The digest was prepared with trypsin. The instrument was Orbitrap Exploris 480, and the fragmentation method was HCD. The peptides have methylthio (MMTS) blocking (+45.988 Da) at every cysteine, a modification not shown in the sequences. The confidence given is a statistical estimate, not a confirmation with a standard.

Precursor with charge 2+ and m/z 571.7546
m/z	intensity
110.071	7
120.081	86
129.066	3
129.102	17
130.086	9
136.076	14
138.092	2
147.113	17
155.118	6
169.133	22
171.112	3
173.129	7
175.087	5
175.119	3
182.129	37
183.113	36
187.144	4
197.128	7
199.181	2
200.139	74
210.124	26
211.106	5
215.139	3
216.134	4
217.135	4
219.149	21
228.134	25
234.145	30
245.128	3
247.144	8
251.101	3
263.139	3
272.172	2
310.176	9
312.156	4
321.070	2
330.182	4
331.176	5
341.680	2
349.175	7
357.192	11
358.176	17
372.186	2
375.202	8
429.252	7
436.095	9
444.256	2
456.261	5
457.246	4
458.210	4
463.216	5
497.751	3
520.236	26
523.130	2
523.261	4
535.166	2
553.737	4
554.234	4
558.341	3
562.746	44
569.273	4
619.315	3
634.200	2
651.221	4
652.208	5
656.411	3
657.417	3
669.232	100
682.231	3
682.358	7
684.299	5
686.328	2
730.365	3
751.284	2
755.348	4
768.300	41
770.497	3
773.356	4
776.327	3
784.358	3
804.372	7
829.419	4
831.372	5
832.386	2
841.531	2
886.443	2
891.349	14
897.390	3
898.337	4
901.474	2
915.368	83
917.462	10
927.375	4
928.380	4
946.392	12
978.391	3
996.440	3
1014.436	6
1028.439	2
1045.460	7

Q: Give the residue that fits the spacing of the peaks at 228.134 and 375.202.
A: The spacing of 147.068 matches phenylalanine (F), whose residue mass is 147.068.

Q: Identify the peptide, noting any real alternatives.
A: QVFVCGNDSK, 99%

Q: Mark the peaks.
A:
120.081 F immonium
129.102 y1-H2O
130.086 y1-NH3
147.113 y1
200.139 a2
210.124 b2-H2O
211.106 b2-NH3
216.134 y2-H2O
219.149 internal VF-CO
228.134 b2
234.145 y2
247.144 internal VF
321.070 internal CGN
349.175 y3
357.192 b3-H2O
358.176 b3-NH3
375.202 b3
436.095 internal CGND
456.261 b4-H2O
457.246 b4-NH3
463.216 y4
520.236 y5
562.746 precursor-H2O++
651.221 y6-H2O
652.208 y6-NH3
669.232 y6
768.300 y7
776.327 b7-H2O
891.349 b8-H2O
898.337 y8-NH3
915.368 y8
1014.436 y9
Probably co-isolated: HQGSLYSLFPDHSVK (3+), giving b5 523.261, b6 686.328, b7 773.356, y7 829.419, b8 886.443